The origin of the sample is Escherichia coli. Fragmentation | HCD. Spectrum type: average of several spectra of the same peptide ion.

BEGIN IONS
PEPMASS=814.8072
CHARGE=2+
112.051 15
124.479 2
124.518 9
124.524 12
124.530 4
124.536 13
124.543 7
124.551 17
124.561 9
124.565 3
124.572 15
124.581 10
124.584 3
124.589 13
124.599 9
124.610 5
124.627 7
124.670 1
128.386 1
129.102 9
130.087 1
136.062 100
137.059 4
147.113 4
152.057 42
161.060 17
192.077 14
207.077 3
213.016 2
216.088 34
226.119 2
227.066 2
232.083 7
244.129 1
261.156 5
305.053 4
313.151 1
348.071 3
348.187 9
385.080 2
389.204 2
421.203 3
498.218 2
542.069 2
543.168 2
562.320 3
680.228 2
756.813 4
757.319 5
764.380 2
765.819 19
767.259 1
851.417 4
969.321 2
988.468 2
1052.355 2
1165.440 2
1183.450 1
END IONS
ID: (+42.01)-SDDNS(+79.97)HSSDTISNK (0.60); else (+42.01)-S(+79.97)DDNSHSSDTISNK (0.30)
The fragments leave the site open.
Organism: Escherichia coli
Ion assignments, taking the likeliest candidate:
m/z 129.102: y1-H2O
m/z 130.087: y1-NH3
m/z 147.113: y1
m/z 227.066: b2-H2O
m/z 244.129: y2-NH3
m/z 261.156: y2
m/z 348.187: y3
m/z 543.168: b5-H3PO4
m/z 562.320: y5
m/z 680.228: b6-H3PO4
m/z 764.380: y7
m/z 765.819: prec-H3PO4++
m/z 767.259: b7-H3PO4
m/z 851.417: y8
m/z 969.321: b9-H3PO4
m/z 988.468: y9
m/z 1183.450: b11-H3PO4